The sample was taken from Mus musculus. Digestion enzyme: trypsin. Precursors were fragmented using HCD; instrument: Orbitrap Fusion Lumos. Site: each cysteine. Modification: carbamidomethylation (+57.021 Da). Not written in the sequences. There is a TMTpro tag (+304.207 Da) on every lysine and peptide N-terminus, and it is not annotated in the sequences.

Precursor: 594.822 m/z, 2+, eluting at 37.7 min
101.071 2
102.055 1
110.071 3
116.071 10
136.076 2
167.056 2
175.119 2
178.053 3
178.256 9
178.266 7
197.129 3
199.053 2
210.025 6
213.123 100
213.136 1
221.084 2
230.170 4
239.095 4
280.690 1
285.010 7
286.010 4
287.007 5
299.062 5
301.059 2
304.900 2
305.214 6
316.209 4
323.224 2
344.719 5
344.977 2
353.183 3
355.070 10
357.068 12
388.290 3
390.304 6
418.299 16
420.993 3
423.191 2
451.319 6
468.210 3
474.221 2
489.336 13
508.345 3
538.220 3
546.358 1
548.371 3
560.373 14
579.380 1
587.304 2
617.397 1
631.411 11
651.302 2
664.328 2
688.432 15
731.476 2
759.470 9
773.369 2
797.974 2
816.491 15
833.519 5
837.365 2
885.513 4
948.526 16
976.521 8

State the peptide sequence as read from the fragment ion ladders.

Precursor record: m/z 594.822 | charge 2+ | neutral mass 1187.629 Da.

From the N-terminus, the b series, with one proton (1.007) as its origin:
b1 418.299: +417.292 = L/I with the terminal +304.21
b2 489.336: +71.037 = A
b3 560.373: +71.037 = A
b4 631.411: +71.038 = A
b5 688.432: +57.021 = G
b6 759.470: +71.038 = A
b7 816.491: +57.021 = G
b8 976.521: +160.030 = C(+57.02)
The whole peptide (MH+ - H2O) lies 194.11 above the last b ion, matching a mass that would fit P + P

Together the steps give LAAAGAGC[194.11], with each open stretch written as its mass. Mass does not tell L from I, so L stands for either.

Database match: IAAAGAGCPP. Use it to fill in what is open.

PP weighs 194.106, for the gap of 194.11.
The whole peptide comes to 1187.629 Da, against 1187.629 measured.

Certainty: almost certain, 99%
Interpreted peaks:
116.071: y1
213.123: y2
418.299: b1
489.336: b2
560.373: b3
631.411: b4
688.432: b5
759.470: b6
816.491: b7
976.521: b8
390.304: a1
731.476: a6
948.526: a8
305.214: whole tag